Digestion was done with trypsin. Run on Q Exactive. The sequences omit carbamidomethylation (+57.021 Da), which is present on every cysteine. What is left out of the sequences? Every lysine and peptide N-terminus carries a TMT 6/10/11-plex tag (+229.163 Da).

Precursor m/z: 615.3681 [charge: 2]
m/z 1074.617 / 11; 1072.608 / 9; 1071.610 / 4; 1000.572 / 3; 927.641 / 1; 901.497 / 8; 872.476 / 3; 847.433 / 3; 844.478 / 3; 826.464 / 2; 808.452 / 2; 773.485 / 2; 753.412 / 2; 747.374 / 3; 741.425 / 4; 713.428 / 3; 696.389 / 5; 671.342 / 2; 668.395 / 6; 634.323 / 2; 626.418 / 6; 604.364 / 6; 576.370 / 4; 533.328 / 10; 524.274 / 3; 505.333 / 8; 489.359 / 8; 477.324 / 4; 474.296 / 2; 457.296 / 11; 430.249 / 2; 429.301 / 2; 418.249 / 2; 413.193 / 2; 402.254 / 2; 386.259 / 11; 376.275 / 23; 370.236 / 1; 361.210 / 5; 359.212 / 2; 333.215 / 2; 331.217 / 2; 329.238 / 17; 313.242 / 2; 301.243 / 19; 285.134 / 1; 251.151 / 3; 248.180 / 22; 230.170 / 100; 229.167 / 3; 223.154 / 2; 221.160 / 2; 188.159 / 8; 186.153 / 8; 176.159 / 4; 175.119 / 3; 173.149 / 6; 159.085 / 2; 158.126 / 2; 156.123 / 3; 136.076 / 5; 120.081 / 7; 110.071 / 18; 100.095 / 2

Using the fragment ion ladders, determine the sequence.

Precursor m/z 615.3681, charge 2+, neutral mass 1228.722 Da.

Here is the y series, read from the C-terminus and starting from water plus a proton (19.018):
y1 376.275: +357.257 = K(+229.16)
y2 477.324: +101.049 = T
y? 844.478: +367.154 = an unassigned stretch
y? 901.497: +57.019 = G
Remaining mass between the last y ion and MH+: 328.23 = V with the terminal +229.16

b series, reading in from the N-terminus, initial value a proton (1.007):
b1 329.238: +328.231 = V with the terminal +229.16
b2 386.259: +57.021 = G
b3 533.328: +147.069 = F
b4 696.389: +163.061 = Y
b5 753.412: +57.023 = G
Subtracting water and the last b ion from MH+: 458.31 = a gap, perhaps K(+229.16) + T

So the match is VGFYGTK, and its mass works out to 1228.722 Da.

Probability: 99%
Marked peaks:
120.081: immonium F
136.076: immonium Y
230.170: intact tag
301.243: a1
329.238: b1
376.275: y1
386.259: b2
477.324: y2
505.333: a3
533.328: b3
668.395: a4
696.389: b4
753.412: b5
826.464: y5-H2O
844.478: y5
901.497: y6